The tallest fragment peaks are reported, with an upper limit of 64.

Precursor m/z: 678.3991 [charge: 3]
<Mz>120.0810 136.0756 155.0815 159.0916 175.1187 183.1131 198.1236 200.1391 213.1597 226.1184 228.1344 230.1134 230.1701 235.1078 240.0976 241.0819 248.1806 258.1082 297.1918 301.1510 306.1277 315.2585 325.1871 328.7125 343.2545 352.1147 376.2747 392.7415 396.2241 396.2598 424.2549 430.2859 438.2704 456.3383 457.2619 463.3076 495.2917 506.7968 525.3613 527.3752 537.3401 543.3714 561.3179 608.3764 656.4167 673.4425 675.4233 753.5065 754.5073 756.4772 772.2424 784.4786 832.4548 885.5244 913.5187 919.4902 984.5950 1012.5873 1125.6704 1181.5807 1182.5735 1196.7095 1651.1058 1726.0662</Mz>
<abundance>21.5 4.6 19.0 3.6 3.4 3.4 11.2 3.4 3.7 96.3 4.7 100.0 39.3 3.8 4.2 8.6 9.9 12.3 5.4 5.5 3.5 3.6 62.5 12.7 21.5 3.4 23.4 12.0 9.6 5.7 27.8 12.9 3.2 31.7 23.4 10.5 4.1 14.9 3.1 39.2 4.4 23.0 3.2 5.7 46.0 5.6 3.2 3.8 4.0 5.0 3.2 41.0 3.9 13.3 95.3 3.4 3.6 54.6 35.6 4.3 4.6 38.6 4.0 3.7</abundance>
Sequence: [TMT6plex]-LLAEQEVLAPQVVLAPGG (confidence 99%)
PTMs: a TMT 6/10/11-plex tag on the N-terminus
Precursor mass error: -0.8 ppm
Protein: Lysosomal alpha-mannosidase (MAN2B1, O00754)
Specificity: one end was not made by the enzyme
Ions assigned: 155.08 -> int(PG); 198.12 -> int(PQ-CO); 200.14 -> int(QV-CO); 213.16 -> int(VL); 226.12 -> int(PQ); 228.13 -> int(QV); 230.11 -> y3; 230.17 -> cleaved tag; 240.10 -> int(EQ-H2O); 258.11 -> int(EQ); 301.15 -> y4; 315.26 -> a1; 325.19 -> int(PQV); 343.25 -> b1; 396.22 -> int(APQV); 424.25 -> int(PQVV); 456.34 -> b2; 527.38 -> b3; 537.34 -> int(PQVVL); 608.38 -> int(PQVVLA); 656.42 -> b4; 756.48 -> a5; 784.48 -> b5; 885.52 -> a6; 913.52 -> b6; 984.60 -> a7; 1012.59 -> b7; 1125.67 -> b8; 1196.71 -> b9

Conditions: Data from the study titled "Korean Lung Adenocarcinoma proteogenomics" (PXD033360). In terms of species, the sample is from Homo sapiens. Experimental condition: material: lung tissue; clinical group: never-smoker lung adenocarcinoma without EGFR or ALK alteration; extract: tryptic peptides, high-pH reversed-phase fraction, global proteome; fraction: 21. Protease: trypsin. How were the spectra acquired? On Q Exactive, using HCD.